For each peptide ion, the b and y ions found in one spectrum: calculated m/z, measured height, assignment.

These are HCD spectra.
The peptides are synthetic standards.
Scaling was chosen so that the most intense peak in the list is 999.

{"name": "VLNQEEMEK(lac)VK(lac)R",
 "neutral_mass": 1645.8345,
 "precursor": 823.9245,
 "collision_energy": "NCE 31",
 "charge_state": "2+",
 "mz_array": [175.119, 213.160, 327.203, 375.235, 455.261, 474.303, 584.304, 660.827, 674.420, 713.346, 717.848, 774.390, 803.462, 844.387, 934.503, 973.430, 1063.545, 1173.546, 1192.588, 1320.646, 1434.689, 1547.773],
 "intensity_array": [739, 673, 303, 691, 118, 589, 78, 20, 780, 88, 63, 17, 765, 63, 656, 10, 958, 67, 999, 365, 442, 13],
 "ann": ["y1", "b2", "b3", "y2", "b4", "y3", "b5", "y9^2", "y4", "b6", "y10^2", "y11^2", "y5", "b7", "y6", "b8", "y7", "b9", "y8", "y9", "y10", "y11"]}

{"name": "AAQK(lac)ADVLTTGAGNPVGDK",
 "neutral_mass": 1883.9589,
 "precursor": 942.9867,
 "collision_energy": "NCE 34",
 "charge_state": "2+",
 "mz_array": [143.081, 147.113, 262.140, 271.140, 319.161, 418.230, 471.256, 515.282, 542.293, 629.325, 657.320, 686.347, 756.389, 757.384, 814.405, 915.453, 1016.501, 1129.585, 1228.653, 1343.680, 1414.717],
 "intensity_array": [107, 155, 90, 220, 436, 67, 283, 999, 90, 132, 80, 195, 79, 130, 378, 279, 479, 439, 101, 226, 266],
 "ann": ["b2", "y1", "y2", "b3", "y3", "y4", "b4", "y5", "b5", "y6", "b6", "y7", "b7", "y8", "y9", "y10", "y11", "y12", "y13", "y14", "y15"]}

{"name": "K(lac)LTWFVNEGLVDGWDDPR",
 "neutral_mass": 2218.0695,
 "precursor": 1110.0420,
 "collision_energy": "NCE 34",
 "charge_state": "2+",
 "mz_array": [175.119, 272.172, 314.207, 387.199, 415.255, 601.334, 745.326, 860.353, 959.422, 1072.506, 1129.527, 1258.570, 1372.613, 1471.681, 1618.750],
 "intensity_array": [122, 999, 91, 24, 144, 13, 112, 23, 25, 11, 42, 21, 37, 27, 22],
 "ann": ["y1", "y2", "b2", "y3", "b3", "b4", "y6", "y7", "y8", "y9", "y10", "y11", "y12", "y13", "y14"]}

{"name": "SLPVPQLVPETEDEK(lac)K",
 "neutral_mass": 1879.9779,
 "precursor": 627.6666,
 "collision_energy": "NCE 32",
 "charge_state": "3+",
 "mz_array": [147.113, 201.123, 298.176, 347.229, 397.245, 476.271, 524.246, 573.780, 591.298, 622.356, 630.322, 694.351, 720.341, 735.440, 742.878, 821.389, 840.938, 950.431, 1047.484, 1146.552, 1484.748],
 "intensity_array": [122, 405, 93, 77, 56, 87, 371, 86, 56, 123, 9, 42, 64, 36, 43, 260, 93, 118, 999, 13, 16],
 "ann": ["y1", "b2", "b3", "y2", "b4", "y3", "y8^2", "y9^2", "y4", "b6", "y10^2", "y11^2", "y5", "b7", "y12^2", "y6", "y14^2", "y7", "y8", "y9", "y12"]}

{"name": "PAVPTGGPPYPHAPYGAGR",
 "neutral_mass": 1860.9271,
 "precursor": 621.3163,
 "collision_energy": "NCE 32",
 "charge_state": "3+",
 "mz_array": [169.097, 175.119, 232.140, 268.166, 310.661, 346.180, 360.199, 365.218, 463.236, 466.266, 523.287, 580.309, 593.294, 620.315, 641.820, 670.331, 691.352, 698.841, 749.365, 797.892, 828.411, 847.426, 925.464, 937.478, 1034.531, 1088.527, 1185.580, 1242.627, 1339.654, 1339.679, 1396.676],
 "intensity_array": [999, 189, 70, 205, 7, 46, 58, 4, 101, 6, 27, 51, 21, 282, 259, 121, 108, 172, 165, 370, 64, 50, 256, 10, 15, 12, 56, 3, 7, 7, 7],
 "ann": ["b2", "y1", "y2", "b3", "y6^2", "y7^2", "y4", "b4", "y9^2", "b5", "b6", "b7", "y11^2", "y6", "y12^2", "y13^2", "y7", "y14^2", "y15^2", "y16^2", "y8", "y17^2", "y9", "b10", "b11", "y10", "y11", "b13", "y13", "b14", "y14"]}

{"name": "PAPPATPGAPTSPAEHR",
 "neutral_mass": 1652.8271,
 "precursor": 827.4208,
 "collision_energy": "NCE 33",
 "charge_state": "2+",
 "mz_array": [169.097, 175.119, 266.150, 312.178, 363.203, 434.240, 535.287, 560.281, 609.310, 610.805, 694.849, 696.342, 743.376, 778.894, 797.390, 894.443, 965.480, 1022.501, 1119.554, 1220.602, 1291.639, 1388.692],
 "intensity_array": [92, 77, 81, 104, 20, 12, 34, 50, 35, 24, 50, 17, 999, 14, 11, 160, 17, 36, 523, 64, 37, 163],
 "ann": ["b2", "y1", "b3", "y2", "b4", "b5", "b6", "y11^2", "y5", "y12^2", "y14^2", "y6", "y15^2", "y16^2", "y7", "y8", "y9", "y10", "y11", "y12", "y13", "y14"]}

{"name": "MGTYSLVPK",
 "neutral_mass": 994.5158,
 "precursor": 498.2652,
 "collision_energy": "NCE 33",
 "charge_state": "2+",
 "mz_array": [147.113, 189.069, 244.166, 290.117, 343.234, 456.318, 543.350, 706.413, 807.461, 849.417, 864.483],
 "intensity_array": [330, 164, 999, 84, 110, 43, 163, 102, 65, 113, 251],
 "ann": ["y1", "b2", "y2", "b3", "y3", "y4", "y5", "y6", "y7", "b8", "y8"]}

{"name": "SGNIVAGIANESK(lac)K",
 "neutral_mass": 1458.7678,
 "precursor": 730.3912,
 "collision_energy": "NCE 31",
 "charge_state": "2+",
 "mz_array": [145.061, 147.113, 259.104, 347.229, 372.188, 434.261, 471.256, 495.267, 542.293, 544.801, 563.304, 599.315, 657.338, 658.364, 677.346, 712.399, 748.384, 783.436, 861.468, 897.479, 918.489, 989.526, 1088.595, 1113.553, 1201.679],
 "intensity_array": [108, 92, 999, 115, 566, 231, 141, 1, 84, 9, 103, 43, 4, 9, 161, 64, 360, 13, 91, 1, 609, 983, 639, 3, 39],
 "ann": ["b2", "y1", "b3", "y2", "b4", "y3", "b5", "y9^2", "b6", "y10^2", "y4", "b7", "b13^2", "y12^2", "y5", "b8", "y6", "b9", "y7", "b10", "y8", "y9", "y10", "b12", "y11"]}

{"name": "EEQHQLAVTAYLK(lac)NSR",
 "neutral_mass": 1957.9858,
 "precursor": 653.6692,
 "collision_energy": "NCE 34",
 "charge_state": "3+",
 "mz_array": [175.119, 259.092, 262.151, 288.659, 326.638, 345.201, 376.194, 418.698, 426.732, 462.251, 468.233, 518.757, 524.210, 554.275, 576.310, 652.269, 689.394, 765.353, 836.390, 852.457, 923.495, 935.458, 1024.542, 1036.506, 1107.543, 1123.611, 1194.648, 1270.606, 1383.690],
 "intensity_array": [140, 40, 98, 37, 16, 102, 321, 103, 114, 13, 20, 72, 68, 20, 870, 209, 793, 266, 596, 999, 489, 242, 559, 49, 74, 105, 24, 36, 24],
 "ann": ["y1", "b2", "y2", "y4^2", "b5^2", "y5^2", "y3", "b7^2", "y6^2", "y7^2", "b8^2", "b9^2", "b4", "b10^2", "y4", "b5", "y5", "b6", "b7", "y6", "y7", "b8", "y8", "b9", "b10", "y9", "y10", "b11", "b12"]}

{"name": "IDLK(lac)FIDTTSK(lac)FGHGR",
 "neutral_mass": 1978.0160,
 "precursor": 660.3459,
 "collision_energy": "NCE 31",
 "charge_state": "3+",
 "mz_array": [175.119, 213.614, 229.118, 232.140, 287.148, 342.202, 369.199, 387.206, 426.221, 430.722, 481.246, 509.776, 531.770, 542.318, 573.289, 589.283, 645.826, 689.387, 719.360, 773.405, 802.471, 819.418, 860.437, 874.449, 875.960, 902.959, 917.498, 933.473, 961.485, 1062.533, 1119.593, 1177.560, 1290.644, 1437.712],
 "intensity_array": [198, 31, 999, 412, 98, 242, 284, 35, 785, 101, 153, 19, 290, 230, 856, 449, 551, 151, 898, 318, 16, 355, 533, 3, 197, 5, 48, 141, 427, 349, 7, 795, 327, 223],
 "ann": ["y1", "y4^2", "b2", "y2", "y5^2", "b3", "y3", "y6^2", "y4", "y7^2", "y8^2", "b8^2", "y9^2", "b4", "y5", "y10^2", "y11^2", "b5", "y12^2", "y6", "b6", "y13^2", "y7", "b14^2", "y14^2", "b15^2", "b7", "y15^2", "y8", "y9", "b9", "y10", "y11", "y12"]}

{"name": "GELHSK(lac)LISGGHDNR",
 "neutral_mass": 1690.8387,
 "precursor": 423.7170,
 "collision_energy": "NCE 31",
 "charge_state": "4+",
 "mz_array": [175.119, 187.071, 271.128, 289.162, 299.638, 300.155, 328.149, 371.665, 404.189, 428.207, 437.214, 464.904, 484.749, 502.599, 524.246, 584.807, 655.291, 724.362, 742.323, 837.446, 855.407, 968.491],
 "intensity_array": [410, 999, 111, 190, 63, 366, 149, 170, 48, 77, 20, 22, 23, 69, 32, 3, 73, 6, 145, 21, 41, 13],
 "ann": ["y1", "b2", "y4^2", "y2", "y5^2", "b3", "y6^2", "y7^2", "y3", "y8^2", "b4", "y12^3", "y9^2", "y13^3", "b5", "y10^2", "y6", "b6", "y7", "b7", "y8", "y9"]}